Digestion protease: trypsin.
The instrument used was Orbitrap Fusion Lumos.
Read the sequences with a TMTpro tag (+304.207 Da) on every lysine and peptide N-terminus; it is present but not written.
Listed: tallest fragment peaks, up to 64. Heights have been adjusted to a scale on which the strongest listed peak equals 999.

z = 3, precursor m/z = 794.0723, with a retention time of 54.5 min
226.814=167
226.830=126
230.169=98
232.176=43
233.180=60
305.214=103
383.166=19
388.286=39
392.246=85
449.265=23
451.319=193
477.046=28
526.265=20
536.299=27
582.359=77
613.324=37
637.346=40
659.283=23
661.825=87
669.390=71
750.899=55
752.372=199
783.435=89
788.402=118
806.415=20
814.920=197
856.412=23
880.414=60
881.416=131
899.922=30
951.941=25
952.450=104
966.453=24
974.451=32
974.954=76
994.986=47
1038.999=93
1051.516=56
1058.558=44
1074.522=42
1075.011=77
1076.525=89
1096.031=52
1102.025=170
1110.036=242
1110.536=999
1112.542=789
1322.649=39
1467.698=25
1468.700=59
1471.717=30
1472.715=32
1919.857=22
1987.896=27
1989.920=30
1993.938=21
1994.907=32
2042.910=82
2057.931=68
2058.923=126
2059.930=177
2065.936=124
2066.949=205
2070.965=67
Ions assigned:
* 451.32 = y1 +K
* 582.36 = y2 +M
* 669.39 = y3 +S
* 783.44 = y4 +N
* 1058.56 = y6 +QF
* 814.92 = y11(2+)
* 994.99 = y15(2+)
* 392.25 = b1 +S
* 449.27 = b2 +G
* 536.30 = b3 +S
* 637.35 = b4 +T
* 752.37 = b5 +D
* 881.42 = b6 +Q(+0.98)
* 952.45 = b7 +A
* 1051.52 = b8 +V
* 1322.65 = b10 +RD
* 661.83 = b10(2+)
* 856.41 = b13(2+) +QFN
* 899.92 = b14(2+) +S
* 806.42 = y11-17(2+)
* 788.40 = p-17(3+)
* 305.21 = whole tag
Interpretation: SGSTDQ(+0.98)AVRDQFNSMK, 99%
Molecular formula: C87[13C]14H164N24[15N]4O35S
Calculated mass: 2379.1986 Da
Precursor mass error: -1.5 ppm
Measured neutral mass: 2379.195 Da